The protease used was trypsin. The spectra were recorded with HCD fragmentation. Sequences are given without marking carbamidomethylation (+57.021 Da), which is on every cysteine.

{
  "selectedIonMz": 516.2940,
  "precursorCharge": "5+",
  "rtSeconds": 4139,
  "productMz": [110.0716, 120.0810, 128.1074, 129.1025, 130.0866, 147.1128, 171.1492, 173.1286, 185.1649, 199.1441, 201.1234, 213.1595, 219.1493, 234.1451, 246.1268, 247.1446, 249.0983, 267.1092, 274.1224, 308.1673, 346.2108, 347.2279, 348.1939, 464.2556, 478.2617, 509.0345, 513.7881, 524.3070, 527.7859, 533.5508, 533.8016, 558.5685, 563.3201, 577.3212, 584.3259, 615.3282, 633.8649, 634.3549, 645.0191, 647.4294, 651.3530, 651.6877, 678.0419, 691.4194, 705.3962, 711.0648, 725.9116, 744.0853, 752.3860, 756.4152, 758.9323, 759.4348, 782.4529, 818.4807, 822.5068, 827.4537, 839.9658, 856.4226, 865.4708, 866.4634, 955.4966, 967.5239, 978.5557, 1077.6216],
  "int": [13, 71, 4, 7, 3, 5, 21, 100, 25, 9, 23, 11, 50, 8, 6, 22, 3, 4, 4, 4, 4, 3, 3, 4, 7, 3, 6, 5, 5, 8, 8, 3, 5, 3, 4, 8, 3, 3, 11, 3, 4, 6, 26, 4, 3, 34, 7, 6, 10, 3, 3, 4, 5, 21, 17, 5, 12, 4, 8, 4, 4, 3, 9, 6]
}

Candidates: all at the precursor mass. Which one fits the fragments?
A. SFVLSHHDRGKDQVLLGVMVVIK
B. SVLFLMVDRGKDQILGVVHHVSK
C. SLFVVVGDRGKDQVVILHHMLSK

Selected: C, SLFVVVGDRGKDQVVILHHMLSK. b and y ions matched to peaks: 2 for A, 4 for B and 15 for C.

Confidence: high
Ions assigned: 110.0716 is Imm-H; 120.0810 is Imm-F; 129.1025 is y1-H2O; 130.0866 is y1-NH3; 147.1128 is y1; 171.1492 is VV-CO internal; 173.1286 is a2; 185.1649 is VI-CO internal; 199.1441 is VV internal; 201.1234 is b2; 213.1595 is VI internal; 219.1493 is FV-CO internal; 234.1451 is y2; 247.1446 is FV internal; 308.1673 is y5^2; 346.2108 is FVV internal; 347.2279 is y3; 348.1939 is b3; 615.3282 is y5; 645.0191 is y17^3; 678.0419 is y18^3; 711.0648 is y19^3; 744.0853 is y20^3; 752.3860 is y6; 865.4708 is y7; 978.5557 is y8; 1077.6216 is y9